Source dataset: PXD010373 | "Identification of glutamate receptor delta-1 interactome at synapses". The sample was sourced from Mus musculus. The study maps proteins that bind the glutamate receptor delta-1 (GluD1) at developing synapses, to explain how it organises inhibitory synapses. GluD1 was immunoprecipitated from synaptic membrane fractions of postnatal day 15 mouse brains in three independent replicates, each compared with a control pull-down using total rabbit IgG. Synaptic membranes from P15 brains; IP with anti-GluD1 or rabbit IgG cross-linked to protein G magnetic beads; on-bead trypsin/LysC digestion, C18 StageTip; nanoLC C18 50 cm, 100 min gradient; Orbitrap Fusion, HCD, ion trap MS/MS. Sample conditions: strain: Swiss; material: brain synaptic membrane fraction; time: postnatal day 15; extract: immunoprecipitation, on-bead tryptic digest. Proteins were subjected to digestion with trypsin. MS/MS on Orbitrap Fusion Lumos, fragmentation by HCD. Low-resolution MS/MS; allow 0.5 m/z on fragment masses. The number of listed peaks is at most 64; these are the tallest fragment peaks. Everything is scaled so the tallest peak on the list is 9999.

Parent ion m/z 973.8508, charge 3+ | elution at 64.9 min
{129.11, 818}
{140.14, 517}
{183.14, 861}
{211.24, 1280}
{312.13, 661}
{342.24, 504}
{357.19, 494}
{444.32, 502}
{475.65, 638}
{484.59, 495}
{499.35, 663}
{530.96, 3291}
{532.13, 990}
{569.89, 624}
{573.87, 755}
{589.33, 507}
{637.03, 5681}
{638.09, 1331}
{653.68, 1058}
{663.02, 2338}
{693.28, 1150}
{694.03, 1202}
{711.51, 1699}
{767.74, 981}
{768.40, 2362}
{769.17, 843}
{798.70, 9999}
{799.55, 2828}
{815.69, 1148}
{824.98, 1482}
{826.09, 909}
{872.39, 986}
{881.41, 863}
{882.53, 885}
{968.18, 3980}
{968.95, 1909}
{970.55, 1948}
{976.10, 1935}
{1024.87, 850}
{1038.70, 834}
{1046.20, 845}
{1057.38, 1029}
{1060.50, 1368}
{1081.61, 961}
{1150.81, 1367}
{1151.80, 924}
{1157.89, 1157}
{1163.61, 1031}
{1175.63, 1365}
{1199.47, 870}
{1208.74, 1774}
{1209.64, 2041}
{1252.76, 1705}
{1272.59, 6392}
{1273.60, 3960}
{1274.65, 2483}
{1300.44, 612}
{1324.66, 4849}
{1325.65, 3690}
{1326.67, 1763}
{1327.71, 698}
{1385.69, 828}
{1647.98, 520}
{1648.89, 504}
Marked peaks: 129.11: y1-H2O, 484.59: b9^2, 530.96: y10^2, 569.89: b11^2, 637.03: y12^2, 663.02: b13^2, 693.28: y13^2, 711.51: b14^2, 767.74: b22^3 or b15^2, 768.40: b7, 798.70: y15^2, 881.41: b8, 882.53: y17-H2O^2, 968.18: parent-H2O^3, 1060.50: y10, 1081.61: b10, 1150.81: b22^2, 1175.63: y11, 1199.47: b23^2, 1209.64: b12, 1272.59: y12, 1273.60: y12 13C, 1300.44: b25^2, 1324.66: b13, 1325.65: b13 13C, 1385.69: y13, 1647.98: b16, 1648.89: b16 13C
Top candidate: LGRQESPLSLGADPLLPDGVQRPMASSK
P(correct): 99%
Theoretical neutral mass: 2918.5284 Da
Error: +0.7 ppm
Explained intensity: 61%
Bonds covered: 15 of 27
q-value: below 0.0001
Protein match: Microtubule-associated serine/threonine-protein kinase 1 (Mast1, Q9R1L5)
Species: Mus musculus